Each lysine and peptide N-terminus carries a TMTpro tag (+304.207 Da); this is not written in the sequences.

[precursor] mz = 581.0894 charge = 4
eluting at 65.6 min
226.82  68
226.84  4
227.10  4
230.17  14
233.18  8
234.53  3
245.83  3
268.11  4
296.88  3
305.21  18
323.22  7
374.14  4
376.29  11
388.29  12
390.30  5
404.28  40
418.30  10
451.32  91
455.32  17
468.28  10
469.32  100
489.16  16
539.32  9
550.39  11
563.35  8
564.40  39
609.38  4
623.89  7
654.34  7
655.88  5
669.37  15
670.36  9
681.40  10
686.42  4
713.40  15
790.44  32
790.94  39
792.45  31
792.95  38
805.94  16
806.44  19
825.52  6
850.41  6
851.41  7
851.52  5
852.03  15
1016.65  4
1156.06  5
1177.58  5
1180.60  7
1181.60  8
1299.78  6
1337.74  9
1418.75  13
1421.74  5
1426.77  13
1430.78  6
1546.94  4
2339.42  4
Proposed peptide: ISKPEM[Oxidation]DANFLK [0.99]
Modifications: oxidation on M6 | Chemical formula: C86[13C]21H176N18[15N]6O29S | Calculated mass: 2320.3282 Da | Source protein: LPS biosynthesis protein WbpG (wbpG, Q6MME4) | Location: 327-338 | Stretches of unproven order: S2-K3, P4-M6
Matched peaks: 305.21 intact tag | 374.14 internal-PEM[Oxidation] | 390.30 a1 | 418.30 b1 | 451.32 y1 | 469.32 b3^2+ | 489.16 internal-PEM[Oxidation]D | 564.40 y2 | 655.88 b6^2+ | 713.40 b7^2+ | 805.94 b9^2+ | 806.44 internal-KPEM[Oxidation] | 825.52 y4

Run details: Sample from Bdellovibrio bacteriovorus HD100. Experimental condition: strain: HD100 and K-12 MG1655; material: cell pellet; genotype: wild type; medium: Ca/HEPES buffer. Protease used: trypsin. The measurements were made on Orbitrap Fusion Lumos.